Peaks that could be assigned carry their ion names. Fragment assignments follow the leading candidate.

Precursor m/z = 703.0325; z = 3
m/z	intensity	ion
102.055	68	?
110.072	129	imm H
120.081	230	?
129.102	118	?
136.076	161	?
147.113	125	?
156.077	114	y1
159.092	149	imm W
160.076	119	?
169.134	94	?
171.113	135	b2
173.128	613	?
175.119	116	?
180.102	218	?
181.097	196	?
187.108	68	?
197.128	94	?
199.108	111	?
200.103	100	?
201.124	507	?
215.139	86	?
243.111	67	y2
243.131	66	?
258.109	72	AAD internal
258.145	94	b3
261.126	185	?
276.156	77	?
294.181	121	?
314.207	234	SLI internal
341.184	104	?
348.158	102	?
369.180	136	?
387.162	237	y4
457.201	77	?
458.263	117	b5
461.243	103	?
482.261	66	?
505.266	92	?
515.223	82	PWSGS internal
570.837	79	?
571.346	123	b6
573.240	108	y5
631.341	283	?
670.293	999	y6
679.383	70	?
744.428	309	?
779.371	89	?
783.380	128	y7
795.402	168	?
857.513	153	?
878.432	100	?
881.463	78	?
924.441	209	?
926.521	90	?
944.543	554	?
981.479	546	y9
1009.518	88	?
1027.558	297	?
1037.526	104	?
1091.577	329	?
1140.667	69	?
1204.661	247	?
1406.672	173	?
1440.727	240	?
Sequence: IGSSLIAQAADVPTLPWSGSH
Match confidence: 0.99
Also possible: nothing close
Modified residues: none; Chemical formula: C94H147N25O30; Cleavages seen: 11 of 20; Neutral mass: 2106.076 Da; Peptide ends: one end was not made by the enzyme

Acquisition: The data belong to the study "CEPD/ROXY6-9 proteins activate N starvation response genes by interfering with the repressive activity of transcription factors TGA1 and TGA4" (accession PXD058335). The sample analysed here came from Arabidopsis thaliana. Conditions of this sample: strain: Col-0; material: root; treatment: biotin 150 µM, 1 h; extract: streptavidin pull-down of biotinylated proteins. The digesting enzyme was trypsin. Recorded on Q Exactive HF. The peak lists were processed by MaxQuant, which moves fragments of known charge to their 1+ m/z.